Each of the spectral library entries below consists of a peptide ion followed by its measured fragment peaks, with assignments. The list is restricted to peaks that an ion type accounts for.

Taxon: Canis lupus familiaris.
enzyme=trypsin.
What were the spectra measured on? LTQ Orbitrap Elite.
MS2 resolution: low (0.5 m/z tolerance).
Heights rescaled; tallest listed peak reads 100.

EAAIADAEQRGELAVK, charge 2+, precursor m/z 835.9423
430.2 42 y4
438.3 33 b5-H2O
621.5 49 b12 2+
678.0 70 b13 2+
700.5 30 y13 2+
736.2 44 y14 2+
771.6 38 y15 2+ or b8
772.7 73 y7
773.7 42 y7 M+1
827.1 100 p-H2O 2+
1100.6 76 y10
1101.6 40 y10 M+1
1241.7 45 b12
1425.7 51 b14
1524.8 37 b15
Est. probability: 99%

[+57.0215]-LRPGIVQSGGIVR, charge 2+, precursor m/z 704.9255
257.2 5 y2-NH3
327.2 5 b2
512.0 6 b10 2+
541.9 24 y11 2+
588.3 10 y6
594.4 9 b5
611.0 5 y12-H2O 2+
676.6 5 b6-NH3
696.2 24 p-H2O 2+
716.5 5 y7
815.6 8 y8
821.5 5 b7
1022.7 9 b10
1065.7 8 y11-NH3
1082.7 100 y11
1083.7 42 y11 M+1
1135.7 14 b11
1136.8 10 b11 M+1
1234.8 12 b12
1235.8 6 b12 M+1
Est. probability: 85%

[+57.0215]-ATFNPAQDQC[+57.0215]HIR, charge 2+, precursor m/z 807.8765
359.2 10 b3-H2O
425.3 8 y3
491.2 18 b4
563.1 18 y9 2+
585.4 14 y4
620.2 11 y10 2+
693.6 23 y11 2+
713.4 28 y5
735.0 7 y12-H2O 2+
744.1 17 y12 2+
798.9 6 p-H2O 2+
828.4 44 y6
902.5 9 b8
956.5 24 y7
957.5 6 y7 M+1
1027.5 10 y8
1107.6 13 y9-NH3
1124.6 100 y9
1125.5 50 y9 M+1
1238.7 18 y10
1239.6 17 y10 M+1
1327.7 7 b11
1385.6 16 y11
1386.7 7 y11 M+1
1440.7 15 b12
1441.8 6 b12 M+1
Est. probability: 90%